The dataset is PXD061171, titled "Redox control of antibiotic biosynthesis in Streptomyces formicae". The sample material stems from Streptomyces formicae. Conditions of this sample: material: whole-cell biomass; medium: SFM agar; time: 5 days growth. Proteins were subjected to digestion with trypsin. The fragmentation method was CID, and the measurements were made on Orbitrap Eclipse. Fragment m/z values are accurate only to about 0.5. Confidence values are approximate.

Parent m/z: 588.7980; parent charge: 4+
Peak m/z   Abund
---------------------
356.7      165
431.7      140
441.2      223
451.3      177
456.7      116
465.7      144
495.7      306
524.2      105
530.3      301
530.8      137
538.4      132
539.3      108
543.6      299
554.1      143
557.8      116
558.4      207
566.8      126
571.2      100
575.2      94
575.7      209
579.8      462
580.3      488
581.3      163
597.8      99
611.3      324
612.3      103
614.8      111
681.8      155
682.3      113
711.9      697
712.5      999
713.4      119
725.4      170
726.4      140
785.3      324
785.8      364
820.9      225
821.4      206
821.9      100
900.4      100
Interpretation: [TMTpro]-SFADHQGFLDFATGLHER [0.99]
Modified residues: a TMTpro tag on the N-terminus | Formula: C100[13C]7H155N27[15N]2O31 | Theoretical neutral mass: 2351.1619 Da | Matched intensity: 56% | Bonds covered: 10 of 17 | From protein: PPM-type phosphatase domain-containing protein (KY5_6288, A0A291QIH3) | Position in protein: 227-244 | Taxon: Streptomyces formicae | Observed mass: 2351.163 Da
Labelled peaks: [(441.2, "y3"), (611.3, "y5"), (712.5, "y6"), (465.7, "y8^2"), (580.3, "y10^2"), (681.8, "y12^2"), (543.6, "y14^3"), (725.4, "b4"), (431.7, "b5^2"), (495.7, "b6^2"), (524.2, "b7^2"), (597.8, "b8^2"), (711.9, "b10^2"), (785.8, "b11^2"), (820.9, "b12^2"), (612.3, "y5 13C"), (713.4, "y6 13C")]